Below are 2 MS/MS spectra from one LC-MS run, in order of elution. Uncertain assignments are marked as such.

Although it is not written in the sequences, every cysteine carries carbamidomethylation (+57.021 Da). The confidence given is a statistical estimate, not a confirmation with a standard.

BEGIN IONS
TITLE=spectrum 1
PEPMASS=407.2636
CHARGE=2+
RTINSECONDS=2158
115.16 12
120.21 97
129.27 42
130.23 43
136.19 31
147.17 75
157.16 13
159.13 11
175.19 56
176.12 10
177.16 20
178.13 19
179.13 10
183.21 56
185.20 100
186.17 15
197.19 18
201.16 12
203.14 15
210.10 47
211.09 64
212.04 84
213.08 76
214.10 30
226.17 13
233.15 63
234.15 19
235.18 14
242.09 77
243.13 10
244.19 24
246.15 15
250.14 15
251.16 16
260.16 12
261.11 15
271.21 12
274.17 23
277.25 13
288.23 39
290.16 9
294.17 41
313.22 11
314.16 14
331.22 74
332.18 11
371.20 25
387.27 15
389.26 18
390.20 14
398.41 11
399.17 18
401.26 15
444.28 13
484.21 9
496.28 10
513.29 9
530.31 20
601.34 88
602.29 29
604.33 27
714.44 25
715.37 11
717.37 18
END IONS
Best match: (+42.01)-GLLSILR (about even); alternatively (+42.01)-GLISLLR (about even)
The sequence fits with Ile and with Leu.
Fragment assignments for the leading candidate: {"175.19": "y_1", "288.23": "y_2", "401.26": "y_3", "601.34": "y_5", "714.44": "y_6", "185.20": "a_2", "398.41": "prec-H2O(2+)", "602.29": "y_5 13C", "715.37": "y_6 13C"}

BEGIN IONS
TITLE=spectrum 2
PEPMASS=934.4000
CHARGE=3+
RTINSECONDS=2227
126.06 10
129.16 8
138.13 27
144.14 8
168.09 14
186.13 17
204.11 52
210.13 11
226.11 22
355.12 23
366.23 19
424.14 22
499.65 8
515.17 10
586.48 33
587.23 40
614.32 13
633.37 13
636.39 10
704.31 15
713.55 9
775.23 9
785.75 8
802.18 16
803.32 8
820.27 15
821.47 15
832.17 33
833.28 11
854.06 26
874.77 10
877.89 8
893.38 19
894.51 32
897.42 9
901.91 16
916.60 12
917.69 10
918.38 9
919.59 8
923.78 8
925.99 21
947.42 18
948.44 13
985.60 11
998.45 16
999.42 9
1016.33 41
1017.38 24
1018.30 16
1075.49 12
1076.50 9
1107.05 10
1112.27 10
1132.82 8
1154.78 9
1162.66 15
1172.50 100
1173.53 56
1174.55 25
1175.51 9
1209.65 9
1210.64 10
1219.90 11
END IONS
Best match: CGSGGPGSCPVPQECVPQDGAAGAGLCR (highly likely)
Chemical formula: C110H177N37O41S4 | Bonds covered: 11 of 27 | Source protein: Multiple epidermal growth factor-like domains protein 8 (MEGF8, Q7Z7M0)
Fragment assignments: {"168.09": "y_2(2+)", "633.37": "y_6", "704.31": "y_7", "775.23": "y_8", "832.17": "y_9", "947.42": "y_10", "1075.49": "y_11", "1172.50": "y_12", "587.23": "y_12(2+)", "636.39": "y_13(2+)", "893.38": "y_17(2+)", "820.27": "b_9", "1016.33": "b_11", "985.60": "b_19(2+)", "802.18": "b_9-H2O", "499.65": "b_11-H2O(2+)", "803.32": "b_9-H2O 13C", "833.28": "y_9 13C", "948.44": "y_10 13C", "1017.38": "b_11 13C", "1076.50": "y_11 13C", "1173.53": "y_12 13C"}

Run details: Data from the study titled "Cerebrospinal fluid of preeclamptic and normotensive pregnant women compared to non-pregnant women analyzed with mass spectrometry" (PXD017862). Origin (species): Homo sapiens. CSF (1 mL) taken before anesthetic administration, centrifuged within one hour, stored at -80 °C; label-free LC-MS/MS on an Orbitrap Fusion Lumos. Recorded for this sample: material: cerebrospinal fluid; clinical group: preeclampsia. Digested with trypsin. Instrument of acquisition: Orbitrap Fusion Lumos. Fragment m/z values are accurate only to about 0.5.